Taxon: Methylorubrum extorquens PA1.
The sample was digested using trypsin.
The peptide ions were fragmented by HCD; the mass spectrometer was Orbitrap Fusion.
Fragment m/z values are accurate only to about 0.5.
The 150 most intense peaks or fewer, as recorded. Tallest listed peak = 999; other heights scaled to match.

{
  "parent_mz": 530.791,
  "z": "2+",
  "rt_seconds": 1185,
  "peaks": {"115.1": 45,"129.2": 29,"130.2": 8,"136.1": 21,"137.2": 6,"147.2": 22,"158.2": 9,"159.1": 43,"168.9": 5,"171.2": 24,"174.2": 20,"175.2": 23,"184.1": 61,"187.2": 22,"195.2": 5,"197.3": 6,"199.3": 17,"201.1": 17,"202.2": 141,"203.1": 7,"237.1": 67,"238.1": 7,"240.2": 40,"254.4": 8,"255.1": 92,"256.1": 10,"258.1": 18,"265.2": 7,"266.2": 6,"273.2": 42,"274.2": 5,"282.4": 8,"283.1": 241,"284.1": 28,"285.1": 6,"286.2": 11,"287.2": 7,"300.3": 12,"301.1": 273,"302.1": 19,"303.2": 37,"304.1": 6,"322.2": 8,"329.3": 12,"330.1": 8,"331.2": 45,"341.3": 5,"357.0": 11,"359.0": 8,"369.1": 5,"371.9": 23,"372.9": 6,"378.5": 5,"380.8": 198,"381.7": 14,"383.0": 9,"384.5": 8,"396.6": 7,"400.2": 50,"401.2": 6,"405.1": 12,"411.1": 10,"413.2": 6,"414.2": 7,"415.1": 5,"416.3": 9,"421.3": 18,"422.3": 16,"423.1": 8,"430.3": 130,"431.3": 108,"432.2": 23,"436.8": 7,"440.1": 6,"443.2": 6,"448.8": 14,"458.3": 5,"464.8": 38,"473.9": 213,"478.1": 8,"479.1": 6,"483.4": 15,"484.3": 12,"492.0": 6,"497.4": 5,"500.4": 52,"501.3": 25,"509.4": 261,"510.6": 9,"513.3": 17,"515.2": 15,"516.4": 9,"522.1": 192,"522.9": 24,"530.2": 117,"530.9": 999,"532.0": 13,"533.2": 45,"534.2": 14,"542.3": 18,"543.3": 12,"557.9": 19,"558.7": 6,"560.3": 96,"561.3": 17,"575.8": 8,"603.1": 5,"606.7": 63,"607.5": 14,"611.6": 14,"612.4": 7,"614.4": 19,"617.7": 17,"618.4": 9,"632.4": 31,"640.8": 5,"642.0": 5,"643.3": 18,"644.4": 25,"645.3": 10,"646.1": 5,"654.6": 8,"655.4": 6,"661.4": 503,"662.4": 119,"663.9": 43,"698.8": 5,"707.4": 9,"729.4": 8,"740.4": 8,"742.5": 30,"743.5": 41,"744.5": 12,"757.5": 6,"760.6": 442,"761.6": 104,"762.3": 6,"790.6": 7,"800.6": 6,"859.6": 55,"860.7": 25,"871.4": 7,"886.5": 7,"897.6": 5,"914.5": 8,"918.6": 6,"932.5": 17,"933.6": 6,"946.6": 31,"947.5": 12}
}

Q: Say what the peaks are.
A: {"147.2": "y1 +K", "303.2": "y2 +R", "431.3": "y3 +Q", "560.3": "y4 +E", "661.4": "y5 +T", "331.2": "y5^2", "760.6": "y6 +V", "380.8": "y6^2", "859.6": "y7 +V", "430.3": "y7^2", "946.6": "y8 +S", "473.9": "y8^2", "115.1": "b1 +[Carbamyl]-A", "202.2": "b2 +S", "301.1": "b3 +V", "400.2": "b4 +V", "129.2": "y1-18", "542.3": "y4-18", "643.3": "y5-18", "644.4": "y5-17", "742.5": "y6-18", "743.5": "y6-17", "184.1": "b2-18", "283.1": "b3-18", "174.2": "a2", "273.2": "a3", "522.1": "p-18^2", "401.2": "b4+i", "432.2": "y3+i", "561.3": "y4+i", "645.3": "y5-17+i", "662.4": "y5+i", "744.5": "y6-17+i", "761.6": "y6+i", "860.7": "y7+i", "947.5": "y8+i"}

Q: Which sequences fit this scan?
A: [Carbamyl]-ASVVTEQRK (fairly confident, 90%)